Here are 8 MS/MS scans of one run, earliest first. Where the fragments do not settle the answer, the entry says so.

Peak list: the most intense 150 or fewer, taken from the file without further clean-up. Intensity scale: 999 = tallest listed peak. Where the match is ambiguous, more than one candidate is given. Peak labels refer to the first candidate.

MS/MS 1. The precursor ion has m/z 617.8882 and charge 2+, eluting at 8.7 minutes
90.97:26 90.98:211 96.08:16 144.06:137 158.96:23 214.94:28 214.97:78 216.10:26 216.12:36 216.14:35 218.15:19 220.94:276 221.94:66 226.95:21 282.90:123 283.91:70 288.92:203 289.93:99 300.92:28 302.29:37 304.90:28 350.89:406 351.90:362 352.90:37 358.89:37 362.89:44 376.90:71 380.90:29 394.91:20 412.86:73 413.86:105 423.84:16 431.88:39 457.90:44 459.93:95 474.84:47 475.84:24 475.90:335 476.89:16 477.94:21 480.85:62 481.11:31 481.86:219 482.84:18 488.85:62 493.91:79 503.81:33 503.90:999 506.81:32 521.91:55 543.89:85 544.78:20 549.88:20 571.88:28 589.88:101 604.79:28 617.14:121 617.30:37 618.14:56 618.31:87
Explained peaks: none made
Match: not identified

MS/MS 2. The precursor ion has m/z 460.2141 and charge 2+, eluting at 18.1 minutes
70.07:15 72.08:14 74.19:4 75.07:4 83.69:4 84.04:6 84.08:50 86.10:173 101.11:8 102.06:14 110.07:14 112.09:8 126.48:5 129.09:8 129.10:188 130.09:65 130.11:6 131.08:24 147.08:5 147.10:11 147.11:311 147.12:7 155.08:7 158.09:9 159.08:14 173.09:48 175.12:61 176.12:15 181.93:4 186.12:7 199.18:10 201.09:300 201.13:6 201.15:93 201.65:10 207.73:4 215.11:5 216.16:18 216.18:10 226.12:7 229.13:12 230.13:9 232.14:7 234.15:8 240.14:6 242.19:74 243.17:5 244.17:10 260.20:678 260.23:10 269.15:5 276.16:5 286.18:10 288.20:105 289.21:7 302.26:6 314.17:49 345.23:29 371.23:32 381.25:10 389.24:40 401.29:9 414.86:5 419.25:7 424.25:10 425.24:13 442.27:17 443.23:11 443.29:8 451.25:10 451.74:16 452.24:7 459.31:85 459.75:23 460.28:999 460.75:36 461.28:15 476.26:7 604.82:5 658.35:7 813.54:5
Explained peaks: none made
Match: unidentified

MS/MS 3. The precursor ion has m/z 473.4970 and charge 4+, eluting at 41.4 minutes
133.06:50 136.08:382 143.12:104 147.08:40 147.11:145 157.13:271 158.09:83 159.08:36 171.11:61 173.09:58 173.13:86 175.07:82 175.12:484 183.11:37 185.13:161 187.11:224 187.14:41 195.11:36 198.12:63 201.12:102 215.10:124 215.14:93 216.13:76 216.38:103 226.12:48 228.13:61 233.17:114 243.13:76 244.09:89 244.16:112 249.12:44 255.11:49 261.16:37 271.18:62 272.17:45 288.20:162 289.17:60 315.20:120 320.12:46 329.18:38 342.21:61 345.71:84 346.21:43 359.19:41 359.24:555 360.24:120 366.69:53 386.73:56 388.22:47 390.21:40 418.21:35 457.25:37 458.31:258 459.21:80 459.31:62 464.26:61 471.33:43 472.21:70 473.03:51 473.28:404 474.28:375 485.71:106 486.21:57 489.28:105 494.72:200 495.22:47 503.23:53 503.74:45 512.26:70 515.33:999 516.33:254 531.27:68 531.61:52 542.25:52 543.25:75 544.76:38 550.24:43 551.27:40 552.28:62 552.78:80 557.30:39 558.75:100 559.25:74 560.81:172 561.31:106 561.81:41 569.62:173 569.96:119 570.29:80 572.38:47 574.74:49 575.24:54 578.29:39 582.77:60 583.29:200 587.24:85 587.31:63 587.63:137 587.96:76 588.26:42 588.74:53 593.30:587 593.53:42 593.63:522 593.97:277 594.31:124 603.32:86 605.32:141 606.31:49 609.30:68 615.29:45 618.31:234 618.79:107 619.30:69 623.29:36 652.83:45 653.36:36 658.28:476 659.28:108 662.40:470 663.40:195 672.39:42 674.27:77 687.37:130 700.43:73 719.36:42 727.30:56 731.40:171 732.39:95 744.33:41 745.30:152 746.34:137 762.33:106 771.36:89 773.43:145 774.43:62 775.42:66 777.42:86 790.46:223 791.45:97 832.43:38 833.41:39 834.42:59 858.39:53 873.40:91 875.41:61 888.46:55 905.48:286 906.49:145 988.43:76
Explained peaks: none made
Match: unknown

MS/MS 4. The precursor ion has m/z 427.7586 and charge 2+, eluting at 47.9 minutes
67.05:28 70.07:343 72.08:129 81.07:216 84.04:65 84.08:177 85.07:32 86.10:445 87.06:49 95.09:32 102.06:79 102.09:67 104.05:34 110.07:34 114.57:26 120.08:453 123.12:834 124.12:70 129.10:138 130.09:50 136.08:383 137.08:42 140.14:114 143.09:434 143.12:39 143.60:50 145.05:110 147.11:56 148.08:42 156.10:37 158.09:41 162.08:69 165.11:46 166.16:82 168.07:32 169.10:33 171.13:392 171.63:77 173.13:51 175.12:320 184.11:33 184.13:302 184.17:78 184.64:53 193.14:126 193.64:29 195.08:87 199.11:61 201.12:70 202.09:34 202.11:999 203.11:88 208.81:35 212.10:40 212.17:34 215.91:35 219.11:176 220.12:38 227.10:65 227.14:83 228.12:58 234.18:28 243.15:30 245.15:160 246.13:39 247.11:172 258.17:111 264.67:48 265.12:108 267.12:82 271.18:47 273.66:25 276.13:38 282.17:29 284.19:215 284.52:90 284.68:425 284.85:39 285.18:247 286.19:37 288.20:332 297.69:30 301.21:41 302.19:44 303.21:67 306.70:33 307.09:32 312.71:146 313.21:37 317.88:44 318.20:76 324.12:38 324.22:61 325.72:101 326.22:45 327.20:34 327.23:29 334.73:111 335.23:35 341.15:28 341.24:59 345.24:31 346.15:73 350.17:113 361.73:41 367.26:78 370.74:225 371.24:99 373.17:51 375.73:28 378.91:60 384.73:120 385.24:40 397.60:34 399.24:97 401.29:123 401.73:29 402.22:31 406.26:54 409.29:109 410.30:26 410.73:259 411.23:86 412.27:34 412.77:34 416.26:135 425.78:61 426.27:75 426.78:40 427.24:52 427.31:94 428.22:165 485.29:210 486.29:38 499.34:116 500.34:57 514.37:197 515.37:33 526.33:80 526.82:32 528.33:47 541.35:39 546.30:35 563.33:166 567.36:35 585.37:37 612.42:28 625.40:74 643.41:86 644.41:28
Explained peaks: y1+ (175.12) | y2+ (288.20) | y3+ (401.29) | y4+ (514.37) | y5+ (643.41) | y6++ (370.74) | b2+ (212.10) | b3+ (341.15) | y1-NH3+ (158.09) | y2-NH3+ (271.18) | y5-H2O+ (625.40) | y6-H2O++ (361.73) | b2-NH3+ (195.08) | b3-NH3+ (324.12) | a1+ (87.06) | a2+ (184.11) | immonium P (70.07) | immonium E-H2O (84.04) | immonium L/I (86.10) | immonium E (102.06) | y6++ isotope (371.24) | y4+ isotope (515.37) | y5+ isotope (644.41)
Match: NPELLLR (prob. 0.95)
Theoretical neutral mass: 853.5022 Da
Species: Ectocarpus siliculosus

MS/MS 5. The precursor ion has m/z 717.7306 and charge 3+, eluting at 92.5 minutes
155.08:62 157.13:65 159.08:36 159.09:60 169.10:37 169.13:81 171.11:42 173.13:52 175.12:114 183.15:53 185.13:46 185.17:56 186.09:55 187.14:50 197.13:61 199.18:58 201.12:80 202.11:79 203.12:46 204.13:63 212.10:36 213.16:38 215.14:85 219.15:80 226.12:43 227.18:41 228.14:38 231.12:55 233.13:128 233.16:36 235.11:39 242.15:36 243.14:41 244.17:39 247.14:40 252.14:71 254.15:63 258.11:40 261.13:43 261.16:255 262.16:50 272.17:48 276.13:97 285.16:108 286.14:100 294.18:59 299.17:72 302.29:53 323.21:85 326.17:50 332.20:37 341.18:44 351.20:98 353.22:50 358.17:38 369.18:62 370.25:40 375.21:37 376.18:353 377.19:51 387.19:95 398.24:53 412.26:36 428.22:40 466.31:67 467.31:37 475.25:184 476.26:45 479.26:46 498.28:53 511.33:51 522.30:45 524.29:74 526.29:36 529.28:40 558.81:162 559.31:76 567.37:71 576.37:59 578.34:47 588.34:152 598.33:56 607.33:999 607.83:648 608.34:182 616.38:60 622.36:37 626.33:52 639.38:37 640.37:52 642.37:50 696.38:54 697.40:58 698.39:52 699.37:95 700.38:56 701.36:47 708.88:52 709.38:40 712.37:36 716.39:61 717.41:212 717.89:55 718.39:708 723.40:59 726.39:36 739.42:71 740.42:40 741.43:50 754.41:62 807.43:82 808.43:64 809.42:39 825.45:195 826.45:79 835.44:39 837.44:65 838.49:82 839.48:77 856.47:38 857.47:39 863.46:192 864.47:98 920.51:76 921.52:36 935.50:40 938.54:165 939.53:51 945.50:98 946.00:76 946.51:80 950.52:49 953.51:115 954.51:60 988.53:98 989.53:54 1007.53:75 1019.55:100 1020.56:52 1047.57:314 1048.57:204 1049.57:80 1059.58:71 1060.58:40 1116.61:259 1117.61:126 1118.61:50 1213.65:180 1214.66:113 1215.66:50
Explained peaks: none made
Match: no peptide assigned
Seems to contain ions of: VGQLLGEAGLPPGVFQIVNGGK, charge 3, m/z 717.40; its peaks: y2+ (204.13) | y3+ (261.16) | b3+ (285.16) | b4+ (398.24) | b5+ (511.33) | b9+ (825.45) | b10+ (938.54)

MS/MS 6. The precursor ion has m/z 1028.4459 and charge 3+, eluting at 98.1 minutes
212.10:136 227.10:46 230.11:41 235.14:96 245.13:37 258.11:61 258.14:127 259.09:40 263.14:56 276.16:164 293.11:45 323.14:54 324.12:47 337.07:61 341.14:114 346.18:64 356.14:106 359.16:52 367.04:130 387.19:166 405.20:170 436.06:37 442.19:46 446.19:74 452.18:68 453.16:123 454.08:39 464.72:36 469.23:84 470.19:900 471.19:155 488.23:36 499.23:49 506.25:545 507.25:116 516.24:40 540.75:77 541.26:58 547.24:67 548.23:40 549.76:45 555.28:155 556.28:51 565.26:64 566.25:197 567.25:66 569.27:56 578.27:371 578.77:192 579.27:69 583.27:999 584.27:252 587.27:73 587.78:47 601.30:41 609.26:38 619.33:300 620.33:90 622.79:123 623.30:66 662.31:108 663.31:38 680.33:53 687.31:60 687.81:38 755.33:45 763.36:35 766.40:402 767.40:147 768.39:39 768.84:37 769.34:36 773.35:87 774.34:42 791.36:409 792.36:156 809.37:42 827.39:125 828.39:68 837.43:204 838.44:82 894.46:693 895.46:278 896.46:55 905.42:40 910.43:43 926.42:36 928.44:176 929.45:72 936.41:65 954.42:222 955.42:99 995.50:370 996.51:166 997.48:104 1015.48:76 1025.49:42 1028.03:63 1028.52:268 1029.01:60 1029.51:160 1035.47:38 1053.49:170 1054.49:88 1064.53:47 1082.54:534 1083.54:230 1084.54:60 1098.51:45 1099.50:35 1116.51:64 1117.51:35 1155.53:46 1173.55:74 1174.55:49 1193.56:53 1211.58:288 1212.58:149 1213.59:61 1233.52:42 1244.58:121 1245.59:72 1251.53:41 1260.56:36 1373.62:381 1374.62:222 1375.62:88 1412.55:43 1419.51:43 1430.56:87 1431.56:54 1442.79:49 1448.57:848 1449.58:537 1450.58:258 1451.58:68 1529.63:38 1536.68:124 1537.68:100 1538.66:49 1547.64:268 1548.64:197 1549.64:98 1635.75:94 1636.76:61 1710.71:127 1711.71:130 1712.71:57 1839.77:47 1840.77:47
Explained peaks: none made
Match: not identified

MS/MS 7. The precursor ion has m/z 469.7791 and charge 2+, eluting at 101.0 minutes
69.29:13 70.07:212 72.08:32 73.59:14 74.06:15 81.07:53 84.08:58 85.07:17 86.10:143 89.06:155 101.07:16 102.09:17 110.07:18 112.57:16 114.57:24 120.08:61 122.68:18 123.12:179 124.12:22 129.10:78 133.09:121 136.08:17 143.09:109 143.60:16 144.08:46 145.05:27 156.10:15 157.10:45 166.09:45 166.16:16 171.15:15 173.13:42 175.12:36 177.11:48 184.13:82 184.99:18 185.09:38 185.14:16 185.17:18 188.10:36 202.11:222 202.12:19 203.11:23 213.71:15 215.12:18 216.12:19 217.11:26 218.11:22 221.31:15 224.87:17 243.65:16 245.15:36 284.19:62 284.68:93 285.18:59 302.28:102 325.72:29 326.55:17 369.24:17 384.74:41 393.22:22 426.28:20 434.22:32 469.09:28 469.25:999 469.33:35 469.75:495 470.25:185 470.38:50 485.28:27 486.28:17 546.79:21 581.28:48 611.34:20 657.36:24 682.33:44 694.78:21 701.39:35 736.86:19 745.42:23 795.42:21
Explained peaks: none made
Match: no reliable match

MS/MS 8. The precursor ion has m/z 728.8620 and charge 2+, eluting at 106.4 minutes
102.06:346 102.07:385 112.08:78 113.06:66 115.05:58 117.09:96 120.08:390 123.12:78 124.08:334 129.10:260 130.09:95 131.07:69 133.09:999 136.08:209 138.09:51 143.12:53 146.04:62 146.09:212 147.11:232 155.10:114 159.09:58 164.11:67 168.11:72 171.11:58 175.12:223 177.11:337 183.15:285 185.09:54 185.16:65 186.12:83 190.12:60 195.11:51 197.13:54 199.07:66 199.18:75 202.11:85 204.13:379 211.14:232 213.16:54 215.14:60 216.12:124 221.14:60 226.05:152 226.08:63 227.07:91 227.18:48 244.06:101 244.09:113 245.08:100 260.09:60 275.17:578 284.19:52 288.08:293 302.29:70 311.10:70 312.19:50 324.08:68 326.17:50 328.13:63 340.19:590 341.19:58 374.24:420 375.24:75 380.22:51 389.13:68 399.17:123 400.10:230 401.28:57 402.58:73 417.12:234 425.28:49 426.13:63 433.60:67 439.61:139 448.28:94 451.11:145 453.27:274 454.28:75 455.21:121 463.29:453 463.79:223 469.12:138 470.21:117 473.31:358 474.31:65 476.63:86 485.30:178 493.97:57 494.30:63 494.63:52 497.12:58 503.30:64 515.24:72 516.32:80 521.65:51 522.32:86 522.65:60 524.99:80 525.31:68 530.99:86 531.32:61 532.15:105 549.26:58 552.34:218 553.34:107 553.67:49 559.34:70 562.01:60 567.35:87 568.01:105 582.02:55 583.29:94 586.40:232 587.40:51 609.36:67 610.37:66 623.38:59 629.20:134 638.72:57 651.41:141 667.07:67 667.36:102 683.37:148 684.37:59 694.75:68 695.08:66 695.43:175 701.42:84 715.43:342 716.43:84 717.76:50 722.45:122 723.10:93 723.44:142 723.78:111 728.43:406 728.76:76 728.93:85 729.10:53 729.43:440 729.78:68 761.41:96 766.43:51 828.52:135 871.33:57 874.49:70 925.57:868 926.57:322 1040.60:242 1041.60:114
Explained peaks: none made
Match: none found

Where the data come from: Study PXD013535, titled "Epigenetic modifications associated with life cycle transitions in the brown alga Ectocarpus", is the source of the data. Species sampled: Ectocarpus siliculosus. Conditions of this sample: strain: Ec32; material: histones from isolated nuclei; extract: acid-extracted histones, SDS-PAGE gel band, protease digest. The digestion used trypsin. Fragment spectra were generated by HCD and measured on Q Exactive HF-X.